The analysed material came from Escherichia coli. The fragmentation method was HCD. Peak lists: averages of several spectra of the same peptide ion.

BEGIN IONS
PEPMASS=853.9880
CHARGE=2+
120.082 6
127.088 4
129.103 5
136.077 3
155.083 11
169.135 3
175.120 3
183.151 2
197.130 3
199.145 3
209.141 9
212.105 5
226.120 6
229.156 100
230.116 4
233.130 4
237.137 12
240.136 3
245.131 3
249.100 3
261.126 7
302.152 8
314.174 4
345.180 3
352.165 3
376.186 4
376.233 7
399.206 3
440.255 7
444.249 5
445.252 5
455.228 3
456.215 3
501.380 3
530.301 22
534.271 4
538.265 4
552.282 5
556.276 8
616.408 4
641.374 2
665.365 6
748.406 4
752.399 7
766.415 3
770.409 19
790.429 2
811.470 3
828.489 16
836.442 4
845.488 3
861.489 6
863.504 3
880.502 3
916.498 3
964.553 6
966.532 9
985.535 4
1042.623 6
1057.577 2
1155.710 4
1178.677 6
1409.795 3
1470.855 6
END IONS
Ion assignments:
* 828.49 = y7
* 237.14 = b2
* 209.14 = a2
* 440.26 = b8 2+
* 1470.86 = y13
* 1042.62 = y9
* 861.49 = b8-H2O
* 665.37 = b6
* 129.10 = y1-H2O
* 552.28 = b5
* 616.41 = y5
* 1155.71 = y10
* 534.27 = b5-H2O
* 748.41 = b7-H2O
* 811.47 = y7-NH3
* 501.38 = y4
* 766.42 = b7
* 456.22 = internal-PN[Deamidated]DK
* 352.17 = b3
* 845.49 = parent-NH3 2+
Possible peptides:
* HVDSLITIPN[Deamidated]DKLLK (99%)
Molecular formula: C77H131N19O24
Source protein: Cell division protein FtsZ (ftsZ, P0A9A6)
Location: 156-170
Stretches of unproven order: H1-V2, S4-L5, P9-N10, K12-K15